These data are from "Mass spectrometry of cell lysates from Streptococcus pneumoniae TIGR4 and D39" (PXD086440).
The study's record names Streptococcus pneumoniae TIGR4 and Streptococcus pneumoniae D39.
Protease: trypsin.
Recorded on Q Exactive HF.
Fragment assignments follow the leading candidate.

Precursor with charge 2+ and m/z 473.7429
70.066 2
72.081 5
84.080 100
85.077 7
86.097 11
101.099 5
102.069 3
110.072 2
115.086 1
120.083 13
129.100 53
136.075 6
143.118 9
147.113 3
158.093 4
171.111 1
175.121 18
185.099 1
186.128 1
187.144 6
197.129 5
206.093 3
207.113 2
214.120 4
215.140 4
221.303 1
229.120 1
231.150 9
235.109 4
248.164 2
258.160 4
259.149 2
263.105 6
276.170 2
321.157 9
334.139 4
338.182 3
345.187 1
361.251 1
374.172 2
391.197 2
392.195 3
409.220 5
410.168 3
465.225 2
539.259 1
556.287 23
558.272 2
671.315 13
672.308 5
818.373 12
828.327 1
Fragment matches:
175.121: y1 +R
338.182: y2 +Y
409.220: y3 +A
556.287: y4 +F
671.315: y5 +D
818.373: y6 +F
276.170: b2 +KF
391.197: b3 +D
158.093: y1-NH3
321.157: y2-NH3
392.195: y3-NH3
539.259: y4-NH3
258.160: b2-H2O
374.172: b3-NH3
465.225: parent-NH3²⁺
334.139: int DFA
410.168: int FDF
84.080: imm. K-NH3
120.083: imm. F
136.075: imm. Y
Putative peptide: KFDFAYR (prob. 0.99)
Calculated monoisotopic mass: 945.4709 Da; Precursor mass error: +0.4 ppm; Intensity explained: 58%; Bond coverage: 6 of 6; Source protein: Aminopeptidase (pepC, A0A0H2ZR44); Residues: 224-230; Species: Streptococcus pneumoniae